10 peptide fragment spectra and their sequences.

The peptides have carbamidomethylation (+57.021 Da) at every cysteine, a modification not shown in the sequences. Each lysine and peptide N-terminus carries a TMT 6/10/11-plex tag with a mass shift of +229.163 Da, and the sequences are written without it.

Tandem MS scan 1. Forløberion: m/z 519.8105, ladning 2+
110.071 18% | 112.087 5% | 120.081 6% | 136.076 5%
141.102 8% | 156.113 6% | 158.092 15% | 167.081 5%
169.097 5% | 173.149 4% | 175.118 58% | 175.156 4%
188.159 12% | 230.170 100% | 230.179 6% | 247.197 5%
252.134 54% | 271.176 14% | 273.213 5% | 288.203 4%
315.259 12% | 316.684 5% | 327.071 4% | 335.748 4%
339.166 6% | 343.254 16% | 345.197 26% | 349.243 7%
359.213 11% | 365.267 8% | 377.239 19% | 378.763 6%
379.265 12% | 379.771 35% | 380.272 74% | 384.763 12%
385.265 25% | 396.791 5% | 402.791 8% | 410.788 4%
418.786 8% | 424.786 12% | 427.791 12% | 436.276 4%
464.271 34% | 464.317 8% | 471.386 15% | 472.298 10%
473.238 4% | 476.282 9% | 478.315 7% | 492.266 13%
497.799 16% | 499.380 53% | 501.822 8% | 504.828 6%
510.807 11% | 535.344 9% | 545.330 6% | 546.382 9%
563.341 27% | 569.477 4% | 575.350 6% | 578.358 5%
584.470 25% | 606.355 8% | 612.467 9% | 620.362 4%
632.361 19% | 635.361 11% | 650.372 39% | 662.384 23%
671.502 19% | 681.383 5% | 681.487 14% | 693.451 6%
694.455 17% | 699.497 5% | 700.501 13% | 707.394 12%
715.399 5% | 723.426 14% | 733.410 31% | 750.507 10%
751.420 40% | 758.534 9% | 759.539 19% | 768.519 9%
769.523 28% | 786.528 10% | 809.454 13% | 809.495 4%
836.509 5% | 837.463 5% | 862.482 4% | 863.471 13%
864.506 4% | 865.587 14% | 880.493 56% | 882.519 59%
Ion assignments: y1 +R = 175.118, y2 +L = 288.203, y4 +ST = 476.282, y5 +V = 575.350, y6 +S = 662.384, b1 +F = 377.239, b2 +S = 464.271, b3 +V = 563.341, b4 +S = 650.372, b5 +T = 751.420, b6 +L = 864.506, y1-NH3 = 158.092, y2-NH3 = 271.176, b3-H2O = 545.330, b4-H2O = 632.361, b5-H2O = 733.410, a1 = 349.243, a2 = 436.276, a3 = 535.344, a5 = 723.426, a6 = 836.509, precursor-H2O++ = 510.807, imm R-NH3 = 112.087, imm F = 120.081, intact tag = 230.170
What it could be:
* FSVSTLR, 98%

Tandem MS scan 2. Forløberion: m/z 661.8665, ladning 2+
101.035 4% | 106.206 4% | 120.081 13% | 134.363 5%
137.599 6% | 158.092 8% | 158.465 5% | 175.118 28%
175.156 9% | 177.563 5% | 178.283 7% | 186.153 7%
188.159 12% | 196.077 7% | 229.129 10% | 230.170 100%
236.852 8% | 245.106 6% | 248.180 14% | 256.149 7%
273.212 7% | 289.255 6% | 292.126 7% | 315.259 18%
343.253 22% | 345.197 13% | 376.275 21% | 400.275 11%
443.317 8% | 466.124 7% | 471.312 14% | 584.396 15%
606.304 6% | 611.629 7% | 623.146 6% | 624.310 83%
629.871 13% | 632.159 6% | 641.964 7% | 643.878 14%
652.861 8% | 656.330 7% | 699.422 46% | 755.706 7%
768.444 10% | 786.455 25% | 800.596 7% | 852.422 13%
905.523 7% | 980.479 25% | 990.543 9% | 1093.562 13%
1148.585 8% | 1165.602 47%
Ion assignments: y1 +R = 175.118, y6 = 624.310, y8 +LD = 852.422, y10 +GA = 980.479, b1 +L = 343.253, b2 +G = 400.275, b3 +A = 471.312, b4 +L = 584.396, b5 +D = 699.422, b6 +S = 786.455, b8 +FG = 990.543, y1-NH3 = 158.092, y2-NH3 = 229.129, y6-H2O = 606.304, b6-H2O = 768.444, a1 = 315.259, a3 = 443.317, precursor-H2O++ = 652.861, int(SFG) = 292.126, imm F = 120.081, intact tag = 230.170
What it could be:
* LGALDSFGSAR, 99%

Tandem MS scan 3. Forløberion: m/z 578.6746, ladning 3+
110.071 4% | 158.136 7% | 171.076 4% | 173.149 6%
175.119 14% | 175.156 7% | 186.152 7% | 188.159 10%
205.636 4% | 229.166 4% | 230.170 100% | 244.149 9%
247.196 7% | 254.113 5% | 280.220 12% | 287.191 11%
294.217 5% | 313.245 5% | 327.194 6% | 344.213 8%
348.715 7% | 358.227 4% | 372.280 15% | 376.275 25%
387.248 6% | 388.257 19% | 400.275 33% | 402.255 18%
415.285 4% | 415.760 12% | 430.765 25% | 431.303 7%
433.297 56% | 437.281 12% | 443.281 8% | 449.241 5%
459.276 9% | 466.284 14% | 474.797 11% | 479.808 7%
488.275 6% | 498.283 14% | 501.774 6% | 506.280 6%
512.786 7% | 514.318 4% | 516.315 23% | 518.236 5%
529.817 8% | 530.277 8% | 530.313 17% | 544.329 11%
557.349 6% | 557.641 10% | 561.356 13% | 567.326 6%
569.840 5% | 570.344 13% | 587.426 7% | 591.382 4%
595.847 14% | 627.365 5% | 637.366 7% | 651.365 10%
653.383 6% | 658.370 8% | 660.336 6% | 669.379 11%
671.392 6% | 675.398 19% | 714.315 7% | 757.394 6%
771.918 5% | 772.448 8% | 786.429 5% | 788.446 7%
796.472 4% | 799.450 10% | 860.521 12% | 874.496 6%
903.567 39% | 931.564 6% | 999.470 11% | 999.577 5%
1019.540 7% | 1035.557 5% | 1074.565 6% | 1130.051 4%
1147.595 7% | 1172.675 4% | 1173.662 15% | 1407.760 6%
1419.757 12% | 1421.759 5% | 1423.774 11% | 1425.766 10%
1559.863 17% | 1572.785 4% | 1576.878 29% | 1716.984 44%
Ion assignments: y1 +K = 376.275, y2 +G = 433.297, y3 +Q = 561.356, y4 +N = 675.398, y9 = 1147.595, b1 +K = 587.426, b1++ = 294.217, b3++ +GE = 387.248, b4++ +G = 415.760, b5 +T = 931.564, b5++ = 466.284, b6++ +Q = 530.313, b7 +N = 1173.662, b8++ +Q = 651.365, y2-H2O = 415.285, y3-NH3 = 544.329, y4-NH3 = 658.370, y5-NH3 = 786.429, a5 = 903.567, intact tag = 230.170
What it could be:
* KGEGTQNQGK, 99%

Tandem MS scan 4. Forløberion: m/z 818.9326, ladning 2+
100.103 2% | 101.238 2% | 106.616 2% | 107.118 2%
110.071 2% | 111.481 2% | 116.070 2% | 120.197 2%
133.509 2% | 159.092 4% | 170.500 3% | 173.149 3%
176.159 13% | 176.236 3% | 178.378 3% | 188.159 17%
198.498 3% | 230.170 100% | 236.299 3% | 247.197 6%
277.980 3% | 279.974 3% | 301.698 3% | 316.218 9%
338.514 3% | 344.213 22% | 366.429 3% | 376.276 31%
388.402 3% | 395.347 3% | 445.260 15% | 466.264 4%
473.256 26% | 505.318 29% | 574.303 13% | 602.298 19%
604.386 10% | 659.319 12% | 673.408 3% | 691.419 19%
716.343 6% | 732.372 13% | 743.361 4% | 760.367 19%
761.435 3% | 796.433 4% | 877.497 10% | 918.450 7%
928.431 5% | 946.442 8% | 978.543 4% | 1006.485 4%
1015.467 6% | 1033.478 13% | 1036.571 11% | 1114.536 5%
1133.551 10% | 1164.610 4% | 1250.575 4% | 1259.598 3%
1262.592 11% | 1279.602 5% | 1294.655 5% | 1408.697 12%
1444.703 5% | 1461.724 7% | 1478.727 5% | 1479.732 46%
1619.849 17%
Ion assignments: y1 +K = 376.276, y2 +E = 505.318, y3 +V = 604.386, y4 +S = 691.419, y5 +W = 877.497, y6 +T = 978.543, y8 +EG = 1164.610, b1 +N = 344.213, b2 +E = 473.256, b3 +E = 602.298, b4 +G = 659.319, b5 +T = 760.367, b6 +W = 946.442, b7 +S = 1033.478, y4-H2O = 673.408, b6-H2O = 928.431, b7-H2O = 1015.467, b8-H2O = 1114.536, a1 = 316.218, a2 = 445.260, a3 = 574.303, a5 = 732.372, a6 = 918.450, imm W = 159.092, intact tag = 230.170
What it could be:
* NEEGTWSVEK, 99%

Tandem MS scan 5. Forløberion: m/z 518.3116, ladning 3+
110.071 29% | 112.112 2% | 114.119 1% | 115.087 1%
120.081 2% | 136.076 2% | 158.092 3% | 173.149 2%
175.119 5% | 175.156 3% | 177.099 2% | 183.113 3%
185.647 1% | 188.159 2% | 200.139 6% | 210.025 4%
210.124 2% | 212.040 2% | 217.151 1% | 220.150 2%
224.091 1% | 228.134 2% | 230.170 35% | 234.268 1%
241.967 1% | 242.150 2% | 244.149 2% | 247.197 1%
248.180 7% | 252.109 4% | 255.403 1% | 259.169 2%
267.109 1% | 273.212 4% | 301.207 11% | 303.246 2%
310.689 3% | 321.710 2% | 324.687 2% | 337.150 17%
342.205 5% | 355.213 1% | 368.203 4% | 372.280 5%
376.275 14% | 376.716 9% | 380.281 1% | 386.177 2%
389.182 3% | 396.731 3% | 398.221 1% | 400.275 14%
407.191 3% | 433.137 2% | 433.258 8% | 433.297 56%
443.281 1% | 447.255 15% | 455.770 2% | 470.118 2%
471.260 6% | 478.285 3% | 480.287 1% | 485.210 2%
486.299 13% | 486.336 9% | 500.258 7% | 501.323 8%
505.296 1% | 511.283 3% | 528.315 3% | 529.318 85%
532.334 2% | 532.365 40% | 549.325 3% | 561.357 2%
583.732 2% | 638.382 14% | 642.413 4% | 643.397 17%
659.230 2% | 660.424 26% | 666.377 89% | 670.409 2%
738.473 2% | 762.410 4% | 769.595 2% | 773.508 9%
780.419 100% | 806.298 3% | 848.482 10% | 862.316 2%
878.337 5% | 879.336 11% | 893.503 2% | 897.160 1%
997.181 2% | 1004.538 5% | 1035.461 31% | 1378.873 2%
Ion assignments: y1 +K = 376.275, y2 +G = 433.297, y2++ = 217.151, y3 +V = 532.365, y4 +Q = 660.424, y5 +I = 773.508, y7+++ +HN = 342.205, b1 +A = 301.207, b2 +V = 400.275, b3 +E = 529.318, b4 +H = 666.377, b5 +N = 780.419, b6 +I = 893.503, b6++ = 447.255, b7++ +Q = 511.283, y4-H2O = 642.413, y4-NH3 = 643.397, b4-H2O++ = 324.687, b5-H2O = 762.410, b7-NH3 = 1004.538, a1 = 273.212, a2 = 372.280, a3 = 501.323, a4 = 638.382, int(NI-CO) = 200.139, int(NI) = 228.134, int(IQ) = 242.150, int(HN) = 252.109, int(EH) = 267.109, imm H = 110.071, intact tag = 230.170
What it could be:
* AVEHNIQVGK, 99%

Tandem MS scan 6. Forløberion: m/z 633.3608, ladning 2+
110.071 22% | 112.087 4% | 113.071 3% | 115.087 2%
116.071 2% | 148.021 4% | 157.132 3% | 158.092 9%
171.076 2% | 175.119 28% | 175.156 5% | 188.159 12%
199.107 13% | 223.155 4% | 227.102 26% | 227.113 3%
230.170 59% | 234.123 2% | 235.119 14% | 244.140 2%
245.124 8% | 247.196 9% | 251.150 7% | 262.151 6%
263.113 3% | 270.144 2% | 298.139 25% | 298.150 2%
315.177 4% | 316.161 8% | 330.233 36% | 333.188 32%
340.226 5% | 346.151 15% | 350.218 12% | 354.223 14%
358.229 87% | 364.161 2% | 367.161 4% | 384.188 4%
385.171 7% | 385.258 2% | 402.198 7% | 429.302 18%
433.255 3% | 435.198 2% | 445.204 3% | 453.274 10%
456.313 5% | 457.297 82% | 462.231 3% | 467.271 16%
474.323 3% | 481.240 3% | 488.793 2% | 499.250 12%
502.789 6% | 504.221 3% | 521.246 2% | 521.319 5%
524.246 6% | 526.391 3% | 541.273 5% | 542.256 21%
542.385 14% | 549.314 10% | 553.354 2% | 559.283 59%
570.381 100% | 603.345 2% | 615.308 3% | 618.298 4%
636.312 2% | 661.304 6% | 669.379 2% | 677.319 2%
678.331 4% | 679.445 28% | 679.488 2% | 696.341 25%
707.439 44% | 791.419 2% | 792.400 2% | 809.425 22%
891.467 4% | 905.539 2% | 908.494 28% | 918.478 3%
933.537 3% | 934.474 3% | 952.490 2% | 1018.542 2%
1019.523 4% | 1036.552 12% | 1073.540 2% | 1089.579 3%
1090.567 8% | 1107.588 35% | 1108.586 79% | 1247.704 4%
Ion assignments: y1 +R = 175.119, y2 +S = 262.151, y3 +A = 333.188, y4 +E = 462.231, y5 +P = 559.283, y6 +H = 696.341, y7 +L = 809.425, y8 +V = 908.494, b1 +Q = 358.229, b2 +V = 457.297, b3 +L = 570.381, b4 +H = 707.439, b4++ = 354.223, b6 +PE = 933.537, b6++ = 467.271, b7++ +A = 502.789, y1-NH3 = 158.092, y2-H2O = 244.140, y2-NH3 = 245.124, y3-H2O = 315.177, y3-NH3 = 316.161, y4-NH3 = 445.204, y5-H2O = 541.273, y5-NH3 = 542.256, y6-H2O = 678.331, y7-H2O = 791.419, y7-NH3 = 792.400, y8-NH3 = 891.467, b3-NH3 = 553.354, a1 = 330.233, a2 = 429.302, a3 = 542.385, a4 = 679.445, a6 = 905.539, int(PE-CO) = 199.107, int(LH-CO) = 223.155, int(PE) = 227.102, int(HP) = 235.119, int(LH) = 251.150, int(PEA) = 298.139, int(HPE-H2O) = 346.151, int(VLH) = 350.218, int(HPE) = 364.161, int(PEAS) = 385.171, int(HPEA) = 435.198, imm H = 110.071, imm R-NH3 = 112.087, intact tag = 230.170
What it could be:
* QVLHPEASR, 99%

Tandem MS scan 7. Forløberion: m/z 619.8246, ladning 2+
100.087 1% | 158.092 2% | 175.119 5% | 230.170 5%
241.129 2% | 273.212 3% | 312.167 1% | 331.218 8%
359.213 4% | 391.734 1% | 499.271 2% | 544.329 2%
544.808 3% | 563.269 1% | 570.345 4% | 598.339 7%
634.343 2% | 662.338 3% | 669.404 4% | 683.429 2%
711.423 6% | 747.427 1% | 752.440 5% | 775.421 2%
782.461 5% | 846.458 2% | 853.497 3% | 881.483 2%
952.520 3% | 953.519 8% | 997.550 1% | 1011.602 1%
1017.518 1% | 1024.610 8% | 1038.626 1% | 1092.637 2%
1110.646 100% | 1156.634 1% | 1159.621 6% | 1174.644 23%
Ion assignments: y1 +R = 175.119, b1 +E = 359.213, b3 +M(ox)G = 563.269, b4 +V = 662.338, b5 +I = 775.421, b6 +A = 846.458, y1-NH3 = 158.092, y7-CH4SO = 669.404, b3-CH4SO = 499.271, b4-CH4SO = 598.339, b5-CH4SO = 711.423, b6-CH4SO = 782.461, b7-CH4SO = 853.497, a1 = 331.218, a4 = 634.343, a5 = 747.427, intact tag = 230.170
What it could be:
* EM(ox)GVIAAM(ox)R, 90%

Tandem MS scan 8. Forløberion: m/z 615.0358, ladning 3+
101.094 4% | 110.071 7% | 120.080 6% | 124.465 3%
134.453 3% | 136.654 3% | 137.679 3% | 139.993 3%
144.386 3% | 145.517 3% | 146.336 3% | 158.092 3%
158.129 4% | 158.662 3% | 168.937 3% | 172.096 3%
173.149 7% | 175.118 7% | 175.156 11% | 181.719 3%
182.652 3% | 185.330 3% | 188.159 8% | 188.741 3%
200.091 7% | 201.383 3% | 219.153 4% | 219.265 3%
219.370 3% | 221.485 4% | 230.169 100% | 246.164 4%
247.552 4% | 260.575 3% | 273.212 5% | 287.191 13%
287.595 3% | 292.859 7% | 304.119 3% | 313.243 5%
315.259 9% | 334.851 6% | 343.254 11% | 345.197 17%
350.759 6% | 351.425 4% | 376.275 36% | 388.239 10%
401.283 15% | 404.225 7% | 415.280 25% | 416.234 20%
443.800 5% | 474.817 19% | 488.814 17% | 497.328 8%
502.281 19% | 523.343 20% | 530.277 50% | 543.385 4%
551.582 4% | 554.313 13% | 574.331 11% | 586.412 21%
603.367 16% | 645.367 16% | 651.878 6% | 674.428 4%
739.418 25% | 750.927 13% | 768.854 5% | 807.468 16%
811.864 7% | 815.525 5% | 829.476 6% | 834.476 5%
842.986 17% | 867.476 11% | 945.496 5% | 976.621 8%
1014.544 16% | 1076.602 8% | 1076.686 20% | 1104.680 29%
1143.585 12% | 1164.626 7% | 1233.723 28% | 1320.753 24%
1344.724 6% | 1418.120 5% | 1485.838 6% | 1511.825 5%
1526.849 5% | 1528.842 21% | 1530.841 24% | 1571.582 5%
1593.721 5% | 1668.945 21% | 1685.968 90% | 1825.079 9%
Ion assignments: y1 +K = 376.275, y2 +F = 523.343, y4 +ES = 739.418, y5 +Q = 867.476, y6 +F = 1014.544, y7 +E = 1143.585, y8++ +K = 750.927, b1 +L = 343.254, b2++ +K = 350.759, b3++ +E = 415.280, b4 +F = 976.621, b4++ = 488.814, b5 +Q = 1104.680, b6 +E = 1233.723, b7 +S = 1320.753, b7-H2O++ = 651.878, a1 = 315.259, a5 = 1076.686, imm F = 120.080, intact tag = 230.169
What it could be:
* LKEFQESFK, 99%

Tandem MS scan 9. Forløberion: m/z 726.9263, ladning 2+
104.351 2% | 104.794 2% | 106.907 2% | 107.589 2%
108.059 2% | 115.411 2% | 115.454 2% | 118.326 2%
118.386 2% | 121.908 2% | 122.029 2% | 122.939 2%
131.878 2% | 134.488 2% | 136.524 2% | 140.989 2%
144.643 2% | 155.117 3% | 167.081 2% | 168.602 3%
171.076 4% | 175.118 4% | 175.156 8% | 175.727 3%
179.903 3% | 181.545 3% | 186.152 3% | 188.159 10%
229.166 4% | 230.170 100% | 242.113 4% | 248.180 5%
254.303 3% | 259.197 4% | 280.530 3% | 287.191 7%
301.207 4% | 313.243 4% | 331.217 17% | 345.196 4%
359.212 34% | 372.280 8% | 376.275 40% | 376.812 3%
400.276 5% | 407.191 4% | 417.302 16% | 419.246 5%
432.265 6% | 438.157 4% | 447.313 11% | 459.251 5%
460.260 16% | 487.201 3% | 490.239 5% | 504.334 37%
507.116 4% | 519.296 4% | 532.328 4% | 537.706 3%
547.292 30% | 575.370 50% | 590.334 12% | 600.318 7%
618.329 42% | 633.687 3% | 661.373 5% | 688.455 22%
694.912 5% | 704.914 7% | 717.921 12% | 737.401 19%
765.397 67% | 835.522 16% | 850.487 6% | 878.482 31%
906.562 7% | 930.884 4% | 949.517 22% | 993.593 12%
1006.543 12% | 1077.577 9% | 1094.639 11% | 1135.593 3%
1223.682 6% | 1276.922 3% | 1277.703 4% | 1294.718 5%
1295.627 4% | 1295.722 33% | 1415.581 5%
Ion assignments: y1 +K = 376.275, y2 +A = 447.313, y3 +G = 504.334, y4 +A = 575.370, y5 +I = 688.455, y6 +F = 835.522, y7 +A = 906.562, y8 +S = 993.593, y9 +T = 1094.639, b1 +E = 359.212, b2 +T = 460.260, b3 +S = 547.292, b4 +A = 618.329, b5 +F = 765.397, b6 +I = 878.482, b7 +A = 949.517, b8 +G = 1006.543, b9 +A = 1077.577, b4-H2O = 600.318, a1 = 331.217, a2 = 432.265, a3 = 519.296, a4 = 590.334, a5 = 737.401, a6 = 850.487, precursor-H2O++ = 717.921, int(TSAF) = 407.191, intact tag = 230.170
What it could be:
* ETSAFIAGAK, 99%

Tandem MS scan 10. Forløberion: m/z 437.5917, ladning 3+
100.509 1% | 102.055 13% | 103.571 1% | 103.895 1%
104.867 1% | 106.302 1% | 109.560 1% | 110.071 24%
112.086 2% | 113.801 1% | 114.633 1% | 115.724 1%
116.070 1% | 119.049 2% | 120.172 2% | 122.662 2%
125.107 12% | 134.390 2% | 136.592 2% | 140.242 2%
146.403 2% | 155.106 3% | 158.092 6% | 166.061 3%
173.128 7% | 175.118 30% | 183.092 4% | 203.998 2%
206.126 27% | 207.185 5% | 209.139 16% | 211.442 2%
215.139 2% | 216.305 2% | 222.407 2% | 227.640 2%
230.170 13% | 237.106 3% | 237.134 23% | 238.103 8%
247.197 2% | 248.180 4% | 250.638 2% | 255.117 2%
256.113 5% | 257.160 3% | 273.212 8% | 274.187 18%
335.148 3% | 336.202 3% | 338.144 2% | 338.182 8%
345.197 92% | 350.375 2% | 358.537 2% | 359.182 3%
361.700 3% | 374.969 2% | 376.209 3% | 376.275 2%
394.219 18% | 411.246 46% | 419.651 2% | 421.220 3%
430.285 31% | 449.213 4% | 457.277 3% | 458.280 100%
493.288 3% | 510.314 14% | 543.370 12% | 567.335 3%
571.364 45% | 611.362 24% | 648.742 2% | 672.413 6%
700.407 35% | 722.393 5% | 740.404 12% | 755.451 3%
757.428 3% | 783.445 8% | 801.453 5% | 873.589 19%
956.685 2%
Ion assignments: y1 +R = 175.118, y2 +V = 274.187, y3 +H = 411.246, y3++ = 206.126, y4 +V = 510.314, y5 +T = 611.362, y6 +E = 740.404, b1 +D = 345.197, b2 +L = 458.280, b3 +L = 571.364, b4 +E = 700.407, b5 +T = 801.453, y1-NH3 = 158.092, y2-NH3 = 257.160, y3-NH3 = 394.219, y4-NH3 = 493.288, y6-H2O = 722.393, y6-H2O++ = 361.700, b5-H2O = 783.445, a2 = 430.285, a3 = 543.370, a4 = 672.413, int(VH-CO) = 209.139, int(VH) = 237.134, int(VHV) = 336.202, int(TVH) = 338.182, imm E = 102.055, imm H = 110.071, imm R-NH3 = 112.086, intact tag = 230.170
What it could be:
* DLLETVHVR, 99%

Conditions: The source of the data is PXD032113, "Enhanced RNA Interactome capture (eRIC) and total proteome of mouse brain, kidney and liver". Species of origin: Mus musculus. The proteins had been digested by trypsin. MS used: Orbitrap Fusion Lumos.